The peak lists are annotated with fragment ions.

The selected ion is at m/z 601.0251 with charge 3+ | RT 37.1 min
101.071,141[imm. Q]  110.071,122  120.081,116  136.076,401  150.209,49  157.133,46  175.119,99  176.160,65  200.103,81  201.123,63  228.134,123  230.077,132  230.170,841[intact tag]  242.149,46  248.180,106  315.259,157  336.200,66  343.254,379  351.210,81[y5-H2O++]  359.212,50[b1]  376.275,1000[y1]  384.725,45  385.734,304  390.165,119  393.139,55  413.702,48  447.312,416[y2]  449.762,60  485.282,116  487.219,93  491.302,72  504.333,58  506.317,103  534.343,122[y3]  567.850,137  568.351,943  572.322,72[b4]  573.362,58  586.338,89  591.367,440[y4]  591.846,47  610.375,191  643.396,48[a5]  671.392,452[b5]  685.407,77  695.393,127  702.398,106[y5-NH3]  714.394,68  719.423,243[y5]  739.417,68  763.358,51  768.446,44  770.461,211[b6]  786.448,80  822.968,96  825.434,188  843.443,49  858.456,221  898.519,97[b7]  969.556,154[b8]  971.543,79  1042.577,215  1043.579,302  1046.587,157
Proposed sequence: [TMT6plex]-EVGGVVQAIQGSAK[TMT6plex] (secure, 99%)
Modified residues: a TMT 6/10/11-plex tag on the N-terminus and a TMT 6/10/11-plex tag on K14; Calculated mass: 1800.0511 Da; Precursor mass error: +1.3 ppm; Intensity explained: 41%; Bonds covered: 11 of 13; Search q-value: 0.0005; Neutral mass: 1800.053 Da; Stretches of unproven order: V2-G4

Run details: The specimen is from Oceanidesulfovibrio marinus. Proteins were subjected to digestion with trypsin. The mass spectrometer used was Q Exactive Plus, with HCD as the fragmentation method.